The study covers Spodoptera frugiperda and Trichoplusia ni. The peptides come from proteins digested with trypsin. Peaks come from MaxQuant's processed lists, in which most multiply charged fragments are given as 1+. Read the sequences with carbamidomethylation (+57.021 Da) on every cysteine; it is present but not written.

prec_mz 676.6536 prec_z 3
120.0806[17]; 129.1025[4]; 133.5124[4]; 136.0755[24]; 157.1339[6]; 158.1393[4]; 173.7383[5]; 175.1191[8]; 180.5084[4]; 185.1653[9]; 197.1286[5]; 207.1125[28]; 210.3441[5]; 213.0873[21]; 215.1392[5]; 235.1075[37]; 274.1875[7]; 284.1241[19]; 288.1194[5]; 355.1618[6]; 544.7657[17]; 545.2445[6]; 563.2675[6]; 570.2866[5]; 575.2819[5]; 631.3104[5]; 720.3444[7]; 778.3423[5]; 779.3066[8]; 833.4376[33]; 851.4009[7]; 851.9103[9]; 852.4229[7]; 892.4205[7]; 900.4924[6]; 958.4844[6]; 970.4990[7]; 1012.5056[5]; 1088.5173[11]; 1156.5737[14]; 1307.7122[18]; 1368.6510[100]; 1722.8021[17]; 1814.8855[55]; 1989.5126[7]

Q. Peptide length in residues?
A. 18 residues long.

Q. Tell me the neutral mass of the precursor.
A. The m/z less the proton mass (1.00728), all multiplied by 3, is 2026.939 Da.

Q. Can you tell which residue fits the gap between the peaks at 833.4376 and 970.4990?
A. Observed 137.0614, residue mass 137.0589, matched to histidine (H).

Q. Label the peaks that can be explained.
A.
| m/z | ion |
|---|---|
| 175.1191 | y1 |
| 274.1875 | y2 |
| 833.4376 | y7 |
| 970.4990 | y8 |
| 1156.5737 | y9 |
| 1368.6510 | y11 |
| 720.3444 | y12²⁺ |
| 1722.8021 | y15 |
| 235.1075 | b2 |
| 207.1125 | a2 |
| 213.0873 | int PD |
| 284.1241 | int APD |
| 355.1618 | int AAPD |
| 136.0755 | immonium Y |

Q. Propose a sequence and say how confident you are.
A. YAAPDAAPDWHTTEVEVR [99%]